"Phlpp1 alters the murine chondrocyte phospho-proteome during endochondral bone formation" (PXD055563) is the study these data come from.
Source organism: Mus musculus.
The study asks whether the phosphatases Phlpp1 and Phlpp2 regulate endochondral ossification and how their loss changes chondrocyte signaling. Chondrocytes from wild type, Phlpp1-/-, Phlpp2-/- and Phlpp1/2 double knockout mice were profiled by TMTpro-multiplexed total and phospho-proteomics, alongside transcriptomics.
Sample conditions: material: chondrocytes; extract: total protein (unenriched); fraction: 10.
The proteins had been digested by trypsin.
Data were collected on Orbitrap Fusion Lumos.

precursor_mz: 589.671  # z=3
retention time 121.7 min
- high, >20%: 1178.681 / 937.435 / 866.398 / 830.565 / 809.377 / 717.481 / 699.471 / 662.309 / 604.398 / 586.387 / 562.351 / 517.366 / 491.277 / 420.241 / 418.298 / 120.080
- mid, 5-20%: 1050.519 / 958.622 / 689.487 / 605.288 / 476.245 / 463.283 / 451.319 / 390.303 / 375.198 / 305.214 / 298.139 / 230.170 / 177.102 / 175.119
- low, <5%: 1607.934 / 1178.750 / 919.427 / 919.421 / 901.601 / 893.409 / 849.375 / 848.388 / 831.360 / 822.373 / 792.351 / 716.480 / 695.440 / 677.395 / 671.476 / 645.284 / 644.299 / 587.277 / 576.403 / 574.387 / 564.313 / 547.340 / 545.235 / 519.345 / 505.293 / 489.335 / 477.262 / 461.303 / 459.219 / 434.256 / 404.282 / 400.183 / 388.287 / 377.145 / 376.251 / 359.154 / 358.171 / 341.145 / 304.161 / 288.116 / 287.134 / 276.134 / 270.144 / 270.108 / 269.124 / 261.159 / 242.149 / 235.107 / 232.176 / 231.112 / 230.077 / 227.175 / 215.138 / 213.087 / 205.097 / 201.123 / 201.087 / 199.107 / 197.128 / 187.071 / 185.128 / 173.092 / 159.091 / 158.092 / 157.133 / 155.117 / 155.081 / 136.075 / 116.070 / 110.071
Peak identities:
175.119  y1
304.161  y2
375.198  y3
476.245  y4
605.288  y5
662.309  y6
809.377  y7
866.398  y8
937.435  y9
1050.519  y10
418.298  b1
517.366  b2
604.398  b3
717.481  b4
830.565  b5
901.601  b6
958.622  b7
158.092  y1-17
287.134  y2-17
358.171  y3-17
459.219  y4-17
587.277  y5-18
644.299  y6-18
645.284  y6-17
792.351  y7-17
848.388  y8-18
849.375  y8-17
919.427  y9-18
586.387  b3-18
699.471  b4-18
390.303  a1
576.403  a3
689.487  a4
155.081  internal-TA-18
157.133  internal-LA-28
173.092  internal-TA
177.102  internal-GF-28
185.128  internal-LA
187.071  internal-GE
201.087  internal-AE
201.123  internal-SL
205.097  internal-GF
227.175  internal-LL
242.149  internal-LAG
270.108  internal-GET-18
276.134  internal-AGF
288.116  internal-GET
359.154  internal-GETA
120.080  imm F
305.214  intact tag
Likeliest peptide: [+304.2071]-IVSLLAGFGETAER, 0.99
Mods: a TMTpro tag on the N-terminus; Theoretical neutral mass: 1765.9899 Da; Intensity explained: 71%; Bond coverage: 13 of 13; Organism: Mus musculus; Neutral mass: 1765.991 Da